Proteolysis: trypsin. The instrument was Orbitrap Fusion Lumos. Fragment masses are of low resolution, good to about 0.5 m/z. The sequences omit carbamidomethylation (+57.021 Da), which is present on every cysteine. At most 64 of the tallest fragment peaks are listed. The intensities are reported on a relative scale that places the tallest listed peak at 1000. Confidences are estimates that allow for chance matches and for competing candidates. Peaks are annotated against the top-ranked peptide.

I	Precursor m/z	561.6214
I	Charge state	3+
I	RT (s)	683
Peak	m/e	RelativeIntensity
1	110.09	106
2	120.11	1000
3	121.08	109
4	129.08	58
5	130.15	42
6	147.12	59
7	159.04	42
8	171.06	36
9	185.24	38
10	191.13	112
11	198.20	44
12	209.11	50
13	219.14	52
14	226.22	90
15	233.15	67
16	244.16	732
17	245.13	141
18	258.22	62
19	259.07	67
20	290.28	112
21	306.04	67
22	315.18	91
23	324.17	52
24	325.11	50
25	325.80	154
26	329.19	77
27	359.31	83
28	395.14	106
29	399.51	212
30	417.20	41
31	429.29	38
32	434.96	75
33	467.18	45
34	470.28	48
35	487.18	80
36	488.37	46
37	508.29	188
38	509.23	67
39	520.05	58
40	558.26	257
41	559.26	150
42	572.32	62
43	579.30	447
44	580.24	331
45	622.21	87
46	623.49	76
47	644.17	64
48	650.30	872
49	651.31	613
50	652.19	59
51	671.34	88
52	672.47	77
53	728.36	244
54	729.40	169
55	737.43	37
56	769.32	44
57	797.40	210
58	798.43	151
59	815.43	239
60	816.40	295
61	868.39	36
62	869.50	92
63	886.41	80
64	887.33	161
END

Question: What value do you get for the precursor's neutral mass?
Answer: The calculation (m/z − 1.00728) × 3 returns 1681.842 Da.

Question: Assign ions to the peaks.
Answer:
m/z 147.12: y1
m/z 244.16: y2
m/z 359.31: y3
m/z 487.18: y4
m/z 558.26: y5
m/z 671.34: y6
m/z 728.36: y7
m/z 815.43: y8
m/z 886.41: y9
m/z 209.11: b2
m/z 324.17: b3
m/z 395.14: b4
m/z 198.20: b4²⁺
m/z 508.29: b5
m/z 579.30: b6
m/z 290.28: b6²⁺
m/z 650.30: b7
m/z 325.80: b7²⁺
m/z 797.40: b8
m/z 868.39: b9
m/z 129.08: y1-H2O
m/z 226.22: y2-H2O
m/z 191.13: b2-H2O
m/z 306.04: b3-H2O
m/z 110.09: imm(H)
m/z 120.11: imm(F)
m/z 509.23: b5+i

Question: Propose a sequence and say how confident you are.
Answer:
* HADALAAFASGLAQDPK 0.99